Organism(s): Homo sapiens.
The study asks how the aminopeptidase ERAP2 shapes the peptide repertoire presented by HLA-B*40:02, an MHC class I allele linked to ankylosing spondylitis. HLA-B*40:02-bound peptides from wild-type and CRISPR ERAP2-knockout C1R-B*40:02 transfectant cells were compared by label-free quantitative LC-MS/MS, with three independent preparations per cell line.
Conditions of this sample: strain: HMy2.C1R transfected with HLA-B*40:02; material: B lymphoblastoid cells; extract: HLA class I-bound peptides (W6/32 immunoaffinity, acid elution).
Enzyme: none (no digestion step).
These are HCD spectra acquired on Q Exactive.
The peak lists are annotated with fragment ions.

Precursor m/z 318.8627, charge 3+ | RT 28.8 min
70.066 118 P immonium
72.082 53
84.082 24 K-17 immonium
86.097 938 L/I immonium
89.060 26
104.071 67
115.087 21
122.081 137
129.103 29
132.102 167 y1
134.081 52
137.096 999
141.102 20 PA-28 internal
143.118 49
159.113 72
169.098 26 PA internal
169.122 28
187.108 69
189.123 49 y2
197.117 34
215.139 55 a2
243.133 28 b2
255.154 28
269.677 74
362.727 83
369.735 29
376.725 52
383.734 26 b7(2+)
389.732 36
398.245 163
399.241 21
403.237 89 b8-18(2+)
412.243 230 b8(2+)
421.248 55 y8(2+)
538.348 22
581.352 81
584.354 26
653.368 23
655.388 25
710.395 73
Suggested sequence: LERKPAAGL 99%
Mods: none
Elemental formula: C42H75N13O12
Monoisotopic mass: 953.5658 Da
Matched intensity: 43%
Bond coverage: 4 of 8
Taxon: Homo sapiens